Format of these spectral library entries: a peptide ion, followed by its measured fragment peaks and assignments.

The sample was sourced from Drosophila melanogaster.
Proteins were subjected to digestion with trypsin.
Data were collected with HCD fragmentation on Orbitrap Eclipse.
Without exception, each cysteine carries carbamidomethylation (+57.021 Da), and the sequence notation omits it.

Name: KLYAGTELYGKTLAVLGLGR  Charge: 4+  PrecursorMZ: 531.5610
159.076 → 0.078
159.092 → 0.147
170.060 → 0.084
171.113 → 0.078
173.128 → 0.155
175.119 → 0.292 y1
225.098 → 0.114
232.140 → 0.110 y2
242.150 → 0.082
246.156 → 0.120
278.125 → 0.193
296.136 → 0.224
304.680 → 0.110
345.224 → 0.109 y3
359.240 → 0.256
371.240 → 0.094
375.208 → 0.207
383.714 → 0.091
402.246 → 0.933 y4
435.919 → 0.116
454.242 → 0.277
468.245 → 0.155
471.292 → 0.085
472.324 → 1.000
472.934 → 0.212
478.938 → 0.672
479.272 → 0.719
479.782 → 0.082
484.323 → 0.170
488.608 → 0.091
502.951 → 0.079
508.293 → 0.206
515.329 → 0.460 y5
525.958 → 0.085
547.281 → 0.128
549.316 → 0.198
553.273 → 0.082
582.328 → 0.089
597.407 → 0.098
605.857 → 0.159
634.354 → 0.102 b6
641.375 → 0.181
649.373 → 0.591
658.402 → 0.562
674.858 → 0.101
675.359 → 0.158
698.396 → 0.174
708.897 → 0.080
710.377 → 0.079
710.880 → 0.113
717.413 → 0.078
717.902 → 0.170
718.406 → 0.198
755.418 → 0.092 b14(2+)
763.396 → 0.133 b7
766.418 → 0.139
783.469 → 0.087
827.452 → 0.179
844.480 → 0.170
854.469 → 0.084
876.479 → 0.137 b8
1039.540 → 0.100 b9
1097.617 → 0.188
1113.589 → 0.101
Certainty: 0.99